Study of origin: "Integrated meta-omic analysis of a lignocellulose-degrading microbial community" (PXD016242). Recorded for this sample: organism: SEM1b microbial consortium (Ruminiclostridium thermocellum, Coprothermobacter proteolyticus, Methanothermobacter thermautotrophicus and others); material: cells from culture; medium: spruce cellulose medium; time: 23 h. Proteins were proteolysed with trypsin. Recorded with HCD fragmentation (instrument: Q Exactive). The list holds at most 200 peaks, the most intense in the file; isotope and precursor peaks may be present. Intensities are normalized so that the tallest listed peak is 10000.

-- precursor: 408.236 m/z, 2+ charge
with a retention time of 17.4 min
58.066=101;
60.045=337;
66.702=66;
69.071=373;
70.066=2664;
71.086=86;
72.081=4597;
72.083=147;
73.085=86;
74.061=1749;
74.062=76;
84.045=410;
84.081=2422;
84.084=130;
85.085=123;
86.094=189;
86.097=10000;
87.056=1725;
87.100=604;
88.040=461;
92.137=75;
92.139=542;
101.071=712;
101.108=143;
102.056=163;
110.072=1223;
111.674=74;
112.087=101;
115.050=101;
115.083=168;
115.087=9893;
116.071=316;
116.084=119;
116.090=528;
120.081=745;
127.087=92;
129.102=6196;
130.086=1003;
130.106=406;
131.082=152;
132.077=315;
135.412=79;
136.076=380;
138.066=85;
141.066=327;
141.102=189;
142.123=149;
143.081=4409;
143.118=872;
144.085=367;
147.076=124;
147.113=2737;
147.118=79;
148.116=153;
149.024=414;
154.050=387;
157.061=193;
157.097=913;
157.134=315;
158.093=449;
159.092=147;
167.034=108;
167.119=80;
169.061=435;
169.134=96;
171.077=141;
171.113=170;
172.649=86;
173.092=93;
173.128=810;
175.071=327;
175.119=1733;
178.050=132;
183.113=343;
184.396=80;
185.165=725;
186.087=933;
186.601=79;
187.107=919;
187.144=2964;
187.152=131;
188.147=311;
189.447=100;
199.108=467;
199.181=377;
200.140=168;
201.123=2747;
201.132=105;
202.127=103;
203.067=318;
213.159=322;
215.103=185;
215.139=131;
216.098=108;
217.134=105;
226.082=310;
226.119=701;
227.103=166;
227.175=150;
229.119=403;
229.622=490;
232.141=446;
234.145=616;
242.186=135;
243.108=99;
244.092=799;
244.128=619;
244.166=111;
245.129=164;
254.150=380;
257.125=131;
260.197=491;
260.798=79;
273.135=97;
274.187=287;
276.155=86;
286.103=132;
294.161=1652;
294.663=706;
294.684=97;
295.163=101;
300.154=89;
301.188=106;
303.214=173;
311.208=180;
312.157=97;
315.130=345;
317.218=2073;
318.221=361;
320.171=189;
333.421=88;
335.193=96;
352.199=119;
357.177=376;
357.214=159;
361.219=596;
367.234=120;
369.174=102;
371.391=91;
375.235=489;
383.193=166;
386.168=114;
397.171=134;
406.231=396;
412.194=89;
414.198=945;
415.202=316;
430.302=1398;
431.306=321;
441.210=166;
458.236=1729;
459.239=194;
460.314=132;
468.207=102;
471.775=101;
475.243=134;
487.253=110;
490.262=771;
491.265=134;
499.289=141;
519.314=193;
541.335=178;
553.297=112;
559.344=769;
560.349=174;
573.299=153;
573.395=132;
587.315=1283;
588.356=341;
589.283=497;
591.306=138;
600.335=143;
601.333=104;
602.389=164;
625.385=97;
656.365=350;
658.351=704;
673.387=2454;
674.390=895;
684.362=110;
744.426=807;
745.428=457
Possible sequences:
1. AANELGIK | secure, 99%
PTMs: none | Theoretical neutral mass: 814.4549 Da | Backbone bonds with an ion: 7 of 7 | Protein: 4Fe-4S ferredoxin-type domain-containing protein (Cthe_1172, A3DEM5) | Residues the ladder does not order: none
What each peak is: 147.11 y1, 260.20 y2, 317.22 y3, 430.30 y4, 559.34 y5, 673.39 y6, 744.43 y7, 143.08 b2, 257.13 b3, 386.17 b4, 129.10 y1-H2O, 130.09 y1-NH3, 242.19 y2-H2O, 541.34 y5-H2O, 656.37 y6-NH3, 115.09 a2, 300.15 ELG internal, 315.13 ANE internal, 357.18 NEL internal, 414.20 NELG internal, 84.05 Imm-E-H2O, 84.08 Imm-K-NH3, 86.10 Imm-L/I, 87.06 Imm-N, 101.11 Imm-K, 102.06 Imm-E, 85.09 Imm-K-NH3 13C, 87.10 Imm-L/I 13C, 116.09 a2 13C, 130.11 y1-H2O 13C, 144.09 b2 13C, 148.12 y1 13C, 318.22 y3 13C, 415.20 NELG internal 13C, 431.31 y4 13C, 560.35 y5 13C, 674.39 y6 13C, 745.43 y7 13C